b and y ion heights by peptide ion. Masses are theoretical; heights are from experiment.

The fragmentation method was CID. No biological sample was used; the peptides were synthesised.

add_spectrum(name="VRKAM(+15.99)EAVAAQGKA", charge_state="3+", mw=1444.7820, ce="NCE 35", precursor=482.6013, peak_mz=[202.119, 218.150, 228.158, 237.637, 256.177, 273.156, 275.171, 301.676, 322.690, 358.208, 366.197, 384.272, 401.716, 403.230, 422.730, 451.250, 455.309, 474.267, 486.768, 496.247, 522.287, 531.766, 545.304, 586.316, 595.814, 602.344, 614.827, 644.373, 673.864, 678.874, 715.410, 731.387, 802.424, 844.452, 901.492, 972.530, 1043.567], I=[10, 60, 20, 20, 100, 40, 160, 70, 40, 20, 130, 70, 690, 170, 50, 610, 370, 550, 130, 10, 240, 100, 1000, 780, 170, 180, 580, 720, 110, 50, 140, 80, 110, 50, 70, 30, 10], label=["y4++", "y2", "b4++", "y5++", "b2", "y6++", "y3", "b5++", "y7++", "y8++", "b6++", "b3", "b7++", "y4", "y9++", "b8++", "b4", "y5", "b9++", "y10++", "b10++", "y11++", "y6", "b11++", "y12++", "b5", "b12++", "y7", "y13++", "b13++", "y8", "b6", "b7", "y9", "b8", "b9", "b10"])

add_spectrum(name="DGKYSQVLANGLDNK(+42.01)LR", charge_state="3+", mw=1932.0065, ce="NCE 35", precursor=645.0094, peak_mz=[232.611, 276.127, 286.679, 288.203, 301.151, 340.156, 344.193, 389.690, 400.735, 429.246, 446.232, 458.309, 464.214, 481.751, 486.267, 521.786, 538.772, 551.246, 567.283, 572.352, 578.328, 623.825, 627.862, 679.305, 681.338, 687.378, 691.891, 735.407, 738.360, 778.373, 800.462, 816.939, 823.413, 857.484, 879.955, 880.986, 891.457, 909.497, 962.494, 971.527, 1042.564, 1076.537, 1133.559, 1155.648], I=[10, 30, 70, 260, 40, 10, 70, 70, 170, 70, 230, 120, 80, 230, 160, 170, 80, 80, 260, 270, 160, 650, 210, 100, 240, 1000, 30, 20, 100, 530, 200, 30, 300, 390, 610, 80, 250, 20, 180, 340, 200, 50, 60, 30], label=["b4++", "b5++", "y4++", "y2", "b3", "b6++", "y5++", "b7++", "y6++", "y7++", "b8++", "y3", "b4", "b9++", "y8++", "y9++", "b10++", "b5", "b11++", "y4", "y10++", "b12++", "y11++", "b6", "b13++", "y5", "y12++", "y13++", "b14++", "b7", "y6", "y14++", "b15++", "y7", "b16++", "y15++", "b8", "y16++", "b9", "y8", "y9", "b10", "b11", "y10"])

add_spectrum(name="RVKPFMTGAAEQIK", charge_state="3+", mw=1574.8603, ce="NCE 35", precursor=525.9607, peak_mz=[241.166, 256.177, 260.197, 314.700, 330.190, 358.701, 380.220, 384.272, 388.255, 409.224, 430.744, 459.255, 474.745, 481.325, 494.773, 517.298, 530.292, 588.335, 594.813, 596.805, 628.393, 658.843, 659.372, 660.853, 710.387, 715.385, 716.394, 759.433, 817.441, 860.481, 948.482, 1095.550, 1192.603], I=[20, 60, 60, 120, 10, 10, 280, 250, 90, 100, 200, 110, 60, 40, 130, 200, 40, 370, 160, 70, 160, 260, 500, 100, 20, 160, 1000, 210, 760, 20, 100, 10, 20], label=["b4++", "b2", "y2", "b5++", "y6++", "y7++", "b6++", "b3", "y3", "y8++", "b7++", "b8++", "y9++", "b4", "b9++", "y4", "b10++", "y5", "b11++", "y11++", "b5", "b12++", "y6", "y12++", "y13++", "b13++", "y7", "b6", "y8", "b7", "y9", "y10", "y11"])

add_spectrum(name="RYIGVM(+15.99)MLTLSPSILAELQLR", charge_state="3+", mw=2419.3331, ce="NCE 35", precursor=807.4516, peak_mz=[288.203, 368.694, 416.262, 421.758, 433.256, 434.214, 490.277, 490.756, 529.346, 541.280, 570.343, 589.346, 597.822, 613.859, 641.338, 658.388, 670.401, 689.865, 720.925, 729.425, 733.381, 736.381, 777.467, 789.923, 842.509, 846.465, 867.422, 881.983, 916.505, 946.505, 955.594, 966.039, 980.506, 994.550, 1003.047, 1042.625, 1051.092, 1067.076, 1081.553, 1123.618, 1139.678, 1194.637, 1226.710, 1281.669, 1339.794, 1440.842], I=[150, 20, 300, 10, 30, 40, 10, 70, 390, 200, 590, 350, 140, 140, 720, 520, 30, 30, 60, 780, 110, 70, 30, 200, 500, 540, 90, 470, 50, 540, 100, 20, 120, 200, 550, 110, 20, 510, 80, 380, 1000, 200, 420, 300, 40, 50], label=["y2", "b6++", "y3", "y7++", "b3", "b7++", "b4", "b8++", "y4", "b9++", "y10++", "b5", "b10++", "y11++", "b11++", "y5", "y12++", "b12++", "y13++", "y6", "b13++", "b6", "y14++", "b14++", "y7", "b15++", "b7", "b16++", "y16++", "b17++", "y8", "y17++", "b8", "y18++", "b18++", "y9", "y19++", "b19++", "b9", "b20++", "y10", "b10", "y11", "b11", "y12", "y13"])

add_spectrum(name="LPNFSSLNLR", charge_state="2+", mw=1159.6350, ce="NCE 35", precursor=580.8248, peak_mz=[175.119, 211.144, 288.203, 325.187, 402.246, 472.255, 475.756, 515.330, 524.283, 559.287, 602.362, 689.394, 836.462, 873.446, 950.505, 986.531, 1047.558], I=[10, 30, 20, 30, 50, 50, 20, 170, 1000, 40, 130, 390, 210, 10, 250, 20, 30], label=["y1", "b2", "y2", "b3", "y3", "b4", "y8++", "y4", "y9++", "b5", "y5", "y6", "y7", "b8", "y8", "b9", "y9"])

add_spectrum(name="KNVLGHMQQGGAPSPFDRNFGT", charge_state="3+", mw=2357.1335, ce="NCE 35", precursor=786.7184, peak_mz=[243.145, 297.653, 324.155, 325.193, 342.214, 438.198, 454.742, 455.298, 477.227, 512.319, 518.771, 520.743, 547.282, 569.270, 575.793, 594.299, 604.788, 611.311, 633.299, 649.378, 659.838, 661.810, 703.354, 709.326, 725.839, 825.414, 855.389, 856.395, 882.928, 908.477, 923.918, 952.429, 953.448, 960.979, 1008.971, 1018.000, 1036.536, 1040.480, 1058.505, 1091.534, 1093.557, 1115.526, 1120.045, 1137.532, 1150.579, 1208.569, 1221.616, 1265.591, 1322.612, 1405.700, 1450.671], I=[10, 10, 20, 20, 20, 20, 40, 80, 260, 40, 80, 30, 120, 570, 90, 210, 60, 780, 30, 110, 110, 30, 400, 100, 70, 80, 100, 90, 70, 100, 40, 220, 620, 90, 190, 180, 50, 120, 120, 80, 70, 550, 80, 1000, 50, 40, 540, 40, 90, 20, 20], label=["b2", "y5++", "y3", "b6++", "b3", "y4", "b8++", "b4", "y8++", "b5", "b9++", "y9++", "b10++", "y10++", "b11++", "y5", "y11++", "b12++", "y12++", "b6", "b13++", "y13++", "b14++", "y6", "y14++", "b16++", "y16++", "y7", "b17++", "b8", "y17++", "y18++", "y8", "b18++", "y19++", "b19++", "b9", "y9", "y20++", "b20++", "b10", "y21++", "b21++", "y10", "b11", "y11", "b12", "y12", "y13", "b14", "y14"])

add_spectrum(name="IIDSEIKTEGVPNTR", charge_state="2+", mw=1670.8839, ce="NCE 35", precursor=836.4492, peak_mz=[276.167, 342.202, 390.210, 429.234, 450.755, 487.262, 501.272, 515.277, 543.787, 558.277, 586.331, 622.336, 643.352, 665.852, 671.361, 723.365, 772.395, 779.907, 799.456, 873.442, 900.504, 1001.537, 1029.546, 1086.568, 1114.621, 1185.636, 1243.664, 1330.696, 1445.723], I=[20, 40, 10, 20, 10, 1000, 40, 130, 20, 330, 100, 10, 610, 310, 180, 230, 410, 50, 80, 970, 130, 600, 190, 40, 340, 350, 40, 30, 80], label=["y2", "b3", "y3", "b4", "b8++", "y4", "y9++", "b9++", "b10++", "b5", "y5", "y11++", "y6", "y12++", "b6", "y13++", "y7", "y14++", "b7", "y8", "b8", "y9", "b9", "b10", "y10", "b11", "y11", "y12", "y13"])

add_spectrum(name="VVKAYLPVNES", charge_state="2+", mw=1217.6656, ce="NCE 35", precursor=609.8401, peak_mz=[199.144, 327.239, 349.135, 398.276, 492.797, 545.257, 557.319, 560.306, 561.340, 658.341, 674.424, 771.476, 821.404, 870.545, 892.441, 984.588, 1020.536], I=[20, 20, 40, 20, 20, 920, 170, 20, 180, 180, 1000, 10, 20, 130, 80, 60, 100], label=["b2", "b3", "y3", "b4", "b9++", "y5", "b10++", "y10++", "b5", "y6", "b6", "b7", "y7", "b8", "y8", "b9", "y9"])